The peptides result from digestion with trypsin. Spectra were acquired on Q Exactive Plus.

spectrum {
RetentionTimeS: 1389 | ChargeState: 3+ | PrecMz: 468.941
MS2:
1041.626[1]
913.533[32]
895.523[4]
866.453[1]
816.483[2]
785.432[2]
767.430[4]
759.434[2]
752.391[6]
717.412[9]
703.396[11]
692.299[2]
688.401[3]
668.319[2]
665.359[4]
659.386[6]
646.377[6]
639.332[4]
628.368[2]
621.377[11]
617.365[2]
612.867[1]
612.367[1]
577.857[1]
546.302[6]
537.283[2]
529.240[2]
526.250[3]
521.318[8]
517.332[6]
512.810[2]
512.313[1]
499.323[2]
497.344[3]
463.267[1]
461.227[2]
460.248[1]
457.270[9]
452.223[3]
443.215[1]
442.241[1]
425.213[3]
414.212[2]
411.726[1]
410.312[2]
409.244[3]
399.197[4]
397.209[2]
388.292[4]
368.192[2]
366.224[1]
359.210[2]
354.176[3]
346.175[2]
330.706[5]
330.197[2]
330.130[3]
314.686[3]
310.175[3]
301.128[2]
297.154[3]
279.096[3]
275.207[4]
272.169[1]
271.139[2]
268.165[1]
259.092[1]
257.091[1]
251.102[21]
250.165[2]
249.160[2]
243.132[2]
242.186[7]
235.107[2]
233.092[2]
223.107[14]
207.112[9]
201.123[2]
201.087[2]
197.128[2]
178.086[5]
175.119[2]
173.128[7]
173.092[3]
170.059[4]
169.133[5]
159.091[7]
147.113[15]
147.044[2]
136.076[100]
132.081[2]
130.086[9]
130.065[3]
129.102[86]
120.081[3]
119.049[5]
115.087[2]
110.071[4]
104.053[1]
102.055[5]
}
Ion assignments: 147.113 y1 +K, 275.207 y2 +K, 388.292 y3 +L, 517.332 y4 +E, 646.377 y5 +E, 717.412 y6 +A, 359.210 y6^2+, 816.483 y7 +V, 913.533 y8 +P, 457.270 y8^2+, 1041.626 y9 +K, 521.318 y9^2+, 577.857 y10^2+ +L, 621.377 y11^2+ +S, 251.102 b2 +YS, 688.401 b6, 759.434 b7 +A, 129.102 y1-H2O, 130.086 y1-NH3, 499.323 y4-H2O, 250.165 y4-H2O^2+, 628.368 y5-H2O, 314.686 y5-H2O^2+, 895.523 y8-H2O, 512.313 y9-H2O^2+, 512.810 y9-NH3^2+, 612.367 y11-H2O^2+, 612.867 y11-NH3^2+, 233.092 b2-H2O, 346.175 b3-H2O, 223.107 a2, 463.267 precursor-NH3^3+, 169.133 int PV-CO, 173.092 int AE-CO, 173.128 int SL-CO, 197.128 int PV, 201.087 int AE, 201.123 int SL, 242.186 int LK, 243.132 int EL, 259.092 int EE, 268.165 int PVA, 330.130 int AEE, 397.209 int PVAE, 443.215 int AEEL, 526.250 int PVAEE, 639.332 int PVAEEL, 102.055 immonium E, 136.076 immonium Y
Match: YSLKPVAEELKK
Certainty: secure, 99%
Modified residues: none
Molecular formula: C65H109N15O19
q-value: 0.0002